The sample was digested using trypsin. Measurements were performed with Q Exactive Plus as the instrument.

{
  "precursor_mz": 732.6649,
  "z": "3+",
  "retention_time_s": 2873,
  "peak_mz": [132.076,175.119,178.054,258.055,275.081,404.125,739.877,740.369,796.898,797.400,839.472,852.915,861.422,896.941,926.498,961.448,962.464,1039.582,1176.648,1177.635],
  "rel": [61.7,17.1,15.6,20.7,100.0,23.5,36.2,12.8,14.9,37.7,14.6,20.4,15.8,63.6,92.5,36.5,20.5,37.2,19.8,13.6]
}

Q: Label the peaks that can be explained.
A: [(175.119, "y1"), (839.472, "y7"), (926.498, "y8"), (1039.582, "y9"), (1176.648, "y10"), (739.877, "y14²⁺"), (796.898, "y15²⁺"), (861.422, "y16²⁺"), (896.941, "y17²⁺"), (275.081, "b2"), (404.125, "b3"), (852.915, "y16-NH3²⁺"), (258.055, "b2-NH3")]

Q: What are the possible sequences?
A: NC[Carbamidomethyl]EAENGGGMHISSTYTVLR - confident, 99%

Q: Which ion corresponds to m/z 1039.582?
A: m/z 1039.582 is identified as y9, representing the last 9 residues (ISSTYTVLR), charge 1+.